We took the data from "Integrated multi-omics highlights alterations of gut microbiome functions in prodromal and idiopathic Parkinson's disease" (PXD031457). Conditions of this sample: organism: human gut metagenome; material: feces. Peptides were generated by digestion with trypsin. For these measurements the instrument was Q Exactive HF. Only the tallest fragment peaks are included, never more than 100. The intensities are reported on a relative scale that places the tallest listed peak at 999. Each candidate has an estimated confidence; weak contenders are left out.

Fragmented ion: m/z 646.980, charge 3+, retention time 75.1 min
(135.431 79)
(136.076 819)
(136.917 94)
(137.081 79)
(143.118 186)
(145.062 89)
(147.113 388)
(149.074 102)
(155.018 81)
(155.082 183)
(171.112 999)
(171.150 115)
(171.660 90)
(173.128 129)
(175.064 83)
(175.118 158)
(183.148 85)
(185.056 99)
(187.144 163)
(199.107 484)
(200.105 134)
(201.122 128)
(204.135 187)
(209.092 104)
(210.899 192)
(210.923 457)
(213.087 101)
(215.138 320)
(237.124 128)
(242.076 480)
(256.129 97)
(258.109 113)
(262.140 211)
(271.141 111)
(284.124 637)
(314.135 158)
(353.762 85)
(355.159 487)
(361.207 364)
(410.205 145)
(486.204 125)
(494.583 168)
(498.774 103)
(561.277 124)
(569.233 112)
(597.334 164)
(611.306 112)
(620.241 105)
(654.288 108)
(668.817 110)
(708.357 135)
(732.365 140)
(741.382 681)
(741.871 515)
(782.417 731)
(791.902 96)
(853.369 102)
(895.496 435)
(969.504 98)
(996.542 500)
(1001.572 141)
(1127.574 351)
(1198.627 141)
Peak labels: 147.113 is y1, 262.140 is y2, 361.207 is y3, 597.334 is y5, 782.417 is y7, 895.496 is y8, 996.542 is y9, 498.774 is y9 2+, 1127.574 is y10, 1198.627 is y11, 741.382 is y14 2+, 791.902 is y15 2+, 145.062 is b2, 708.357 is y6-NH3, 732.365 is y14-H2O 2+, 242.076 is b3-H2O, 256.129 is int. TPG, 258.109 is int. GEA, 284.124 is int. PGE, 314.135 is int. DPT, 355.159 is int. PGEA, 486.204 is int. PGEAM
Potential peptides:
* GSDPTPGEAMTIGQHVVDK (99%)
Chemical formula: C81H131N23O30S
Theoretical neutral mass: 1937.9153 Da
Bond coverage: 12 of 18
Residues the ladder does not order: G1-S2, D3-P4, P6-E8, G13-Q14, H15-V16